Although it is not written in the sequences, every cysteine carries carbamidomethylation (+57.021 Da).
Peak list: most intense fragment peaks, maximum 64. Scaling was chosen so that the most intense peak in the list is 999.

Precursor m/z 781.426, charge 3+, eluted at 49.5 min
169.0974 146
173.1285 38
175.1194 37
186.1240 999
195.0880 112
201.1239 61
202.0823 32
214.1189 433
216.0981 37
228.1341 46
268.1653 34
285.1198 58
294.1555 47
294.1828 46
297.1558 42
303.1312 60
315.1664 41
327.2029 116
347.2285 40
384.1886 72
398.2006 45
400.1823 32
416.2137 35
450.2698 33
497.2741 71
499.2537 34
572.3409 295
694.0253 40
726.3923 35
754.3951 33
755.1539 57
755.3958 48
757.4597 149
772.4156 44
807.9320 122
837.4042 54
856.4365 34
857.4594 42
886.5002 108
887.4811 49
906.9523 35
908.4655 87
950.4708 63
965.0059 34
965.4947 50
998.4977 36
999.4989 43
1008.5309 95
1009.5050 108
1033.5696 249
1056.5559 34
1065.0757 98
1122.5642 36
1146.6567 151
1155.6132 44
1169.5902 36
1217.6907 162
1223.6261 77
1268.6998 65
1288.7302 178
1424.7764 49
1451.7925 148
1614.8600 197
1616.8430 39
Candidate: NVLSNTVYYAALFEGKPQSLK
Match probability: 99%
Molecular formula: C108H168N26O32
Intensity explained: 69%
Bonds covered: 14 of 20
Measured neutral mass: 2341.256 Da
Matched peaks:
169.0974 146 unknown
173.1285 38 internal LS-CO
175.1194 37 unknown
186.1240 999 a2
195.0880 112 unknown
201.1239 61 internal LS
202.0823 32 internal SN
214.1189 433 b2
216.0981 37 internal NT
228.1341 46 unknown
268.1653 34 unknown
285.1198 58 internal SNT-H2O
294.1555 47 unknown
294.1828 46 unknown
297.1558 42 internal LSN-H2O
303.1312 60 internal SNT
315.1664 41 internal LSN
327.2029 116 b3
347.2285 40 y3
384.1886 72 unknown
398.2006 45 unknown
400.1823 32 unknown
416.2137 35 internal LSNT
450.2698 33 unknown
497.2741 71 unknown
499.2537 34 unknown
572.3409 295 y5
694.0253 40 unknown
726.3923 35 y13 2+
754.3951 33 unknown
755.1539 57 unknown
755.3958 48 unknown
757.4597 149 y7
772.4156 44 unknown
807.9320 122 y14 2+
837.4042 54 unknown
856.4365 34 unknown
857.4594 42 y15 2+
886.5002 108 y8
887.4811 49 unknown
906.9523 35 unknown
908.4655 87 unknown
950.4708 63 unknown
965.0059 34 y17 2+
965.4947 50 unknown
998.4977 36 b18 2+
999.4989 43 unknown
1008.5309 95 y18 2+
1009.5050 108 unknown
1033.5696 249 y9
1056.5559 34 y19-NH3 2+
1065.0757 98 y19 2+
1122.5642 36 unknown
1146.6567 151 y10
1155.6132 44 unknown
1169.5902 36 unknown
1217.6907 162 y11
1223.6261 77 unknown
1268.6998 65 unknown
1288.7302 178 y12
1424.7764 49 unknown
1451.7925 148 y13
1614.8600 197 y14
1616.8430 39 unknown

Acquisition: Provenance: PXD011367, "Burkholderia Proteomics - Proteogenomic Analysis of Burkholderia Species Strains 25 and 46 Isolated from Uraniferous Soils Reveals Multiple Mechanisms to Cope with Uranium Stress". Derived from Burkholderia sp. H5.7(2011). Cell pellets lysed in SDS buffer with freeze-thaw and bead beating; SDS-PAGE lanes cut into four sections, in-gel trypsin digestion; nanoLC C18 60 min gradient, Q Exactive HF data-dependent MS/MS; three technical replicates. Sample conditions: strain: SRS-46; genome: SAMN08567954; material: cells; treatment: untreated (no uranium); dose: 0 µM uranium; time: 1 day; medium: 4 M medium with 0.04% yeast extract. The proteins were cleaved with trypsin.